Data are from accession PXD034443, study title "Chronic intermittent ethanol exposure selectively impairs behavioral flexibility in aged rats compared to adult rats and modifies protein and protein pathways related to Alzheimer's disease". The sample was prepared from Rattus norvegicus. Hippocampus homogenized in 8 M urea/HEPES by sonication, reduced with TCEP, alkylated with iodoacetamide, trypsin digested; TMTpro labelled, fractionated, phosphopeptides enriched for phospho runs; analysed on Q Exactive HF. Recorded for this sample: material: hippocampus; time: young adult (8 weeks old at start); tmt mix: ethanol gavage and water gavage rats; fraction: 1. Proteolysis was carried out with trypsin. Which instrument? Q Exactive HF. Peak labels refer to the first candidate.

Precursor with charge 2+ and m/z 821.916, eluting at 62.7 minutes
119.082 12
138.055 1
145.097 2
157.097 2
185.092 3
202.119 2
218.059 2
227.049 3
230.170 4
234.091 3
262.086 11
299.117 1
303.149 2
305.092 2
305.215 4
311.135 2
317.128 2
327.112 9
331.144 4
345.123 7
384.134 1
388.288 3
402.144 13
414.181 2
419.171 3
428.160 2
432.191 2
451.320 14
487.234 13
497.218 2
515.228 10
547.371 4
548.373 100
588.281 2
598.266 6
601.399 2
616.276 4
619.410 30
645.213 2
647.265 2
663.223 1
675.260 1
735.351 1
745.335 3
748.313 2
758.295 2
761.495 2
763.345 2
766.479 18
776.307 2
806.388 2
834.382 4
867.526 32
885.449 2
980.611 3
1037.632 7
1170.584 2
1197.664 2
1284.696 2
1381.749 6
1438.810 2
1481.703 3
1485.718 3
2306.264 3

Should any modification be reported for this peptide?
Yes. The peptide carries the following: carbamidomethylation on C2, carbamidomethylation on C5 and a TMTpro tag on K12.

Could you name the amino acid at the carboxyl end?
K (lysine).

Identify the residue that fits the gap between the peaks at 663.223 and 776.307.
A residue mass of 113.084, that of leucine or isoleucine (L/I), matches the observed gap of 113.084.

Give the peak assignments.
  451.320 y(1)+ +K[+304.2071]
  548.373 y(2)+ +P
  619.410 y(3)+ +A
  766.479 y(4)+ +F
  867.526 y(5)+ +T
  980.611 y(6)+ +I
  1037.632 y(7)+ +G
  1197.664 y(8)+ +C[+57.0215]
  1284.696 y(9)+ +S
  1381.749 y(10)+ +P
  262.086 b(2)+ +TC[+57.0215]
  663.223 b(6)+
  776.307 b(7)+ +I
  601.399 y(3)-H2O+
  428.160 b(4)-H2O+
  645.213 b(6)-H2O+
  758.295 b(7)-H2O+
  234.091 a(2)+
  331.144 a(3)+
  748.313 a(7)+
  157.097 int(PS-CO)
  185.092 int(PS)
  218.059 int(C[+57.0215]G)
  305.092 int(SC[+57.0215]G)
  327.112 int(C[+57.0215]PS-H2O)
  345.123 int(C[+57.0215]PS)
  402.144 int(PSC[+57.0215]G)
  432.191 int(C[+57.0215]GIT)
  515.228 int(PSC[+57.0215]GI)
  616.276 int(PSC[+57.0215]GIT)
  305.215 cleaved tag

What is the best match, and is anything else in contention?
1. TC[+57.0215]PSC[+57.0215]GITFAPK[+304.2071], 99%